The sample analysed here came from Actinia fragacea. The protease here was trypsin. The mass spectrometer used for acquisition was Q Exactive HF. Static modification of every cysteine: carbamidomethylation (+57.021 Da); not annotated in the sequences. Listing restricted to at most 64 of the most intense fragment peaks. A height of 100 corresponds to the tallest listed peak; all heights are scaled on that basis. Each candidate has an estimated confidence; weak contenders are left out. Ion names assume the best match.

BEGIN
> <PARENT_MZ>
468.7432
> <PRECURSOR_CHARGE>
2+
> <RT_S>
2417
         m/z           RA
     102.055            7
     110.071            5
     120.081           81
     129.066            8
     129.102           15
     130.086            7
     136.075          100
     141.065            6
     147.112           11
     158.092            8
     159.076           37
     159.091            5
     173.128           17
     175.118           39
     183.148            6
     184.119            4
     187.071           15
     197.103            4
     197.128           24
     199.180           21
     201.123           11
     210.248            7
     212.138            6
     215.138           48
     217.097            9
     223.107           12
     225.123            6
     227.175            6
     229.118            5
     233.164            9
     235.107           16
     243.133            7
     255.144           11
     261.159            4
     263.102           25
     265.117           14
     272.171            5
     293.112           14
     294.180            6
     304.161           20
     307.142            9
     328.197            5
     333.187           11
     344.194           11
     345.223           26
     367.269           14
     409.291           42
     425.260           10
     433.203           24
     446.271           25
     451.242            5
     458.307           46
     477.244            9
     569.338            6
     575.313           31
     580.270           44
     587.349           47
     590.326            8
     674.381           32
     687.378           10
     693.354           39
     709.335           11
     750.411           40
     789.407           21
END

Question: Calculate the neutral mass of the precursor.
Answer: Mass (neutral) 935.472 Da, computed as (m/z − 1.00728) × 2.

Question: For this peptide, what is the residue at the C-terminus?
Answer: R, that is, arginine.

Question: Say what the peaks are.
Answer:
imm(E): 102.06
imm(F): 120.08
y1-NH3: 158.09
y1: 175.12
a2: 235.11
b2: 263.10
y3: 333.19
y4: 446.27
y5: 575.31
y6: 674.38
y7: 789.41

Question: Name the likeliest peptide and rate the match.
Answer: FDVELASR
P(correct): 95%
Probably co-isolated: DAYEIGIR (2+, m/z 468.74): b2 187.07, y3 345.22, y4 458.31, y5 587.35, y6 750.41